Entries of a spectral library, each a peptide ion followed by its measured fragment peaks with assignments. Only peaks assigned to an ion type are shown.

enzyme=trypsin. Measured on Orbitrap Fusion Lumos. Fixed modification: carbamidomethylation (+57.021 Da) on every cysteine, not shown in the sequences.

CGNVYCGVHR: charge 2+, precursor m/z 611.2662
133.043, 166 "a1"
136.074, 60 "Imm-Y"
175.119, 356 "y1"
190.063, 62 "a2"
218.059, 201 "b2"
295.149, 35 "y2-NH3"
312.177, 155 "y2"
315.075, 56 "b3-NH3"
332.101, 462 "b3"
403.177, 95 "a4"
411.244, 38 "y3"
414.142, 36 "b4-NH3"
431.170, 139 "b4"
468.266, 222 "y4"
628.298, 442 "y5"
774.330, 55 "y6-NH3"
791.359, 1000 "y6"
890.432, 230 "y7"
1004.471, 180 "y8"
1061.491, 99 "y9"
Certainty: firm

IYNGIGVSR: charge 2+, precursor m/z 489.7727
136.076, 433 "Imm-Y"
172.072, 18 "internal-NG"
175.118, 57 "y1"
245.124, 38 "y2-NH3"
249.159, 451 "a2"
262.149, 29 "y2"
277.153, 114 "b2"
278.113, 43 "internal-YN"
285.156, 40 "internal-NGI"
335.134, 41 "internal-YNG"
342.177, 17 "internal-NGIG"
361.220, 20 "y3"
401.212, 26 "y4-NH3"
418.240, 306 "y4"
531.325, 68 "y5"
588.346, 276 "y6"
601.294, 19 "b6-NH3"
684.374, 31 "y7-H2O"
685.361, 141 "y7-NH3"
700.364, 16 "b7-NH3"
702.388, 1000 "y7"
848.427, 113 "y8-NH3"
865.451, 426 "y8"
Certainty: firm